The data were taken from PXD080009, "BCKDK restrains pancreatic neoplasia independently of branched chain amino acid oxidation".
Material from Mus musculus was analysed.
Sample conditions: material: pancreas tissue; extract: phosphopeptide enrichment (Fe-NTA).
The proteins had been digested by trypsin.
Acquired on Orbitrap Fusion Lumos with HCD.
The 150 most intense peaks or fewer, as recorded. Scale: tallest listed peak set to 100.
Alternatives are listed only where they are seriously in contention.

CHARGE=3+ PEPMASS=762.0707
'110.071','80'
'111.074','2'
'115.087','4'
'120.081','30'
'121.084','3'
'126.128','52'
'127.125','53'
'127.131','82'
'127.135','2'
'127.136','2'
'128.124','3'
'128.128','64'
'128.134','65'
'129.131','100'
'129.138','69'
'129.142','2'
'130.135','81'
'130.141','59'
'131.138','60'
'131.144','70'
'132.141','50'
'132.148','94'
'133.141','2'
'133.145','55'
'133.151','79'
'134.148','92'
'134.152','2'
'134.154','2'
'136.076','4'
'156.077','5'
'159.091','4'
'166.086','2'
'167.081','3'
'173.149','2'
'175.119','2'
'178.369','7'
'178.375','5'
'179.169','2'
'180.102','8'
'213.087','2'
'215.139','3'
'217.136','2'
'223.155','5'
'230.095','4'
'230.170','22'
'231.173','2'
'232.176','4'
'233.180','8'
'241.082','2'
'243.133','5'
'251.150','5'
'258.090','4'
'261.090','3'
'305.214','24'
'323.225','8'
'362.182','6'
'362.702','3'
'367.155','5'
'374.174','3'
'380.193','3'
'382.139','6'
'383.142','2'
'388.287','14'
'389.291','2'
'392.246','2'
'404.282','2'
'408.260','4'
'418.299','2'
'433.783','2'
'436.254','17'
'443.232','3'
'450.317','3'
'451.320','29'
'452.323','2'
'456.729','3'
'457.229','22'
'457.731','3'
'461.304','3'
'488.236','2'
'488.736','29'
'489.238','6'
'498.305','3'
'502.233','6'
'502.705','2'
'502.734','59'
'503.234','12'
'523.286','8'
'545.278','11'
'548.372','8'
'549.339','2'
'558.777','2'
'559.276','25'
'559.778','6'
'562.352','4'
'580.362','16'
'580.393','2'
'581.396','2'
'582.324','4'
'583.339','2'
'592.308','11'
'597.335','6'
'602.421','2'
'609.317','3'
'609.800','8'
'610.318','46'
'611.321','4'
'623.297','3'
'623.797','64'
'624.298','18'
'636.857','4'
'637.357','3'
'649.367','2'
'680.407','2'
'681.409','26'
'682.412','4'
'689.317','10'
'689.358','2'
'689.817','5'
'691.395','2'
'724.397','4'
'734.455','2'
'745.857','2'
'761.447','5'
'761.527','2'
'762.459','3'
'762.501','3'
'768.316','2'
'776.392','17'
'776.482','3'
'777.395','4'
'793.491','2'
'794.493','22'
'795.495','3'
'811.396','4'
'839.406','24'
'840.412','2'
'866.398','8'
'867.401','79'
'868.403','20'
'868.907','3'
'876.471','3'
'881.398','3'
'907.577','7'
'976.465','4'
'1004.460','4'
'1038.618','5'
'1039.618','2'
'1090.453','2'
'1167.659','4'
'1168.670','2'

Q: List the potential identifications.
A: [+304.2071]-MSSPC[+57.0215]HIEMILTEK[+304.2071]
Conf.: confident, 99%

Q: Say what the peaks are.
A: 110.071 [imm. H], 111.074 [imm. H 13C], 126.128 [reporter], 127.125 [reporter], 127.131 [reporter], 127.135 [reporter], 127.136 [reporter], 128.124 [reporter], 128.128 [reporter], 128.134 [reporter], 129.131 [reporter], 129.138 [reporter], 129.142 [reporter], 130.135 [reporter], 130.141 [reporter], 131.138 [reporter], 131.144 [reporter], 132.141 [reporter], 132.148 [reporter], 133.141 [reporter], 133.145 [reporter], 133.151 [reporter], 134.148 [reporter], 134.152 [reporter], 134.154 [reporter], 215.139 [int. LT], 223.155 [int. HI-CO], 230.095 [int. PC[+57.0215]-CO], 243.133 [int. IE], 251.150 [int. HI], 258.090 [int. PC[+57.0215]], 261.090 [int. EM], 305.214 [cleaved tag], 362.182 [int. HIE-H2O], 374.174 [int. IEM], 380.193 [int. HIE], 408.260 [a1], 436.254 [b1], 451.320 [y1], 452.323 [y1 13C], 502.734 [b6++], 503.234 [b6++ 13C], 523.286 [b2], 559.276 [b7++], 559.778 [b7++ 13C], 562.352 [y2-H2O], 580.362 [y2], 582.324 [a3], 592.308 [b3-H2O], 610.318 [b3], 611.321 [b3 13C], 623.797 [b8++], 624.298 [b8++ 13C], 681.409 [y3], 682.412 [y3 13C], 689.317 [b9++], 689.358 [b4-H2O], 689.817 [b9++ 13C], 745.857 [b10++], 768.316 [int. PC[+57.0215]HIEM], 776.482 [y4-H2O], 794.493 [y4], 795.495 [y4 13C], 839.406 [a5], 840.412 [a5 13C], 867.401 [b5], 868.403 [b5 13C], 907.577 [y5], 976.465 [a6], 1004.460 [b6], 1038.618 [y6], 1039.618 [y6 13C], 1167.659 [y7], 1168.670 [y7 13C]

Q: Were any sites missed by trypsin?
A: No site was missed.